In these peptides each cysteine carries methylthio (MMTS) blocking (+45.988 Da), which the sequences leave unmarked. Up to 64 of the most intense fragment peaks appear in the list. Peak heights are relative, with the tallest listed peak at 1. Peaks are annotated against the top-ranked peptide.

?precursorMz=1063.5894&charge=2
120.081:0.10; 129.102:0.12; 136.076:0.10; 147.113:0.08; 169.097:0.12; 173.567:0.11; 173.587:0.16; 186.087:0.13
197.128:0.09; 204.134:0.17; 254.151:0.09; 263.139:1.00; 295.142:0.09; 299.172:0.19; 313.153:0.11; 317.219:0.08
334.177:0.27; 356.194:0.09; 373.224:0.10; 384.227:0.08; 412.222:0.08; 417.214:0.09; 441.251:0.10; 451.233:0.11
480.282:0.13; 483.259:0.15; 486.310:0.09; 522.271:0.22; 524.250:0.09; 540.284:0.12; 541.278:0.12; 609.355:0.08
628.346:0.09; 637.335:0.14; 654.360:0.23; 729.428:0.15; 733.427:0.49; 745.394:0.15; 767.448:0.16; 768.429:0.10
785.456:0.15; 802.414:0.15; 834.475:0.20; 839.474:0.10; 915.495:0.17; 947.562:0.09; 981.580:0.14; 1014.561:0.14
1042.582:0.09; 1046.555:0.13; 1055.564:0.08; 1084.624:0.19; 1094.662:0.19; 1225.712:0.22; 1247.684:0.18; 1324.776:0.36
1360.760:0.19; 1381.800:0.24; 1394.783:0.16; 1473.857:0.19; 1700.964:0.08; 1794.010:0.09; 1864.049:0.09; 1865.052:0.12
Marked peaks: 120.081: immonium F; 254.151: internal VGP; 263.139: y2; 313.153: internal GPGT; 334.177: y3; 373.224: internal PFK; 412.222: internal PGTGV; 483.259: internal PGTGVA; 486.310: b4; 745.394: y8; 767.448: b7-H2O; 785.456: b7; 802.414: y9; 981.580: b9; 1094.662: b10; 1225.712: b11; 1324.776: b12; 1381.800: b13; 1864.049: b19; 1865.052: b19 13C
Possible peptides:
* LPFKPTTPVIMVGPGTGVAPF (prob. 0.99)
Modifications: none | Elemental formula: C102H160N22O25S | Precursor error: -0.2 ppm | Source protein: NADPH--cytochrome P450 reductase (Por, P37040) | Organism: Mus musculus | Specificity: one end was not made by the enzyme | Order not shown by the fragments: L1-K4, P5-T7, P8-V9, P14-V18, P20-F21

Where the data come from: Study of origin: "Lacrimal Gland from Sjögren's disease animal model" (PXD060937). Sampled organism(s): Mus musculus. Proteolysis: trypsin. Run on Orbitrap Fusion ETD, fragmented with HCD.